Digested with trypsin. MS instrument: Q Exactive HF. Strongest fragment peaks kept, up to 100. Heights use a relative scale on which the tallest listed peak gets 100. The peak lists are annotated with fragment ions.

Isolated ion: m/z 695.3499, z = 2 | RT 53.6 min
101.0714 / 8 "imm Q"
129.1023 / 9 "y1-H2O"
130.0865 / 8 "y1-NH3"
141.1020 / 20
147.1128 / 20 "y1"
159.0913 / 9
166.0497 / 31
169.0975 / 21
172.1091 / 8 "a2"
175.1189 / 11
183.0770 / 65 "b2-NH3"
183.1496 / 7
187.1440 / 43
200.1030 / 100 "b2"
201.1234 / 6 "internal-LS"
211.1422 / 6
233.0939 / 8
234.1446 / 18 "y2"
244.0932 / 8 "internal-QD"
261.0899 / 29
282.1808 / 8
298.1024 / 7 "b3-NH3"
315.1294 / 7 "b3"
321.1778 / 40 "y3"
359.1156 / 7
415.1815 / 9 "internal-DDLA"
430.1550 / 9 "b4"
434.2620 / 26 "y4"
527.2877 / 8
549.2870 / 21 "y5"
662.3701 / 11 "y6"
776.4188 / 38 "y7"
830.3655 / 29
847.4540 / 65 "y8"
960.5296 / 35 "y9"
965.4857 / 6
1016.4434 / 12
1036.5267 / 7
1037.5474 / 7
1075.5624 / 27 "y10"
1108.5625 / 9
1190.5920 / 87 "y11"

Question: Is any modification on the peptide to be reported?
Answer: No, there is none to report.

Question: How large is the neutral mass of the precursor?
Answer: It comes to 1388.685 Da, via (m/z − 1.00728) × 2.

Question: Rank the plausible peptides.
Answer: AQDDLANLDLSSK (confidence 99%)

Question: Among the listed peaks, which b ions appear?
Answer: b2, b3 and b4.

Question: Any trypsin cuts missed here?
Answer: No, none.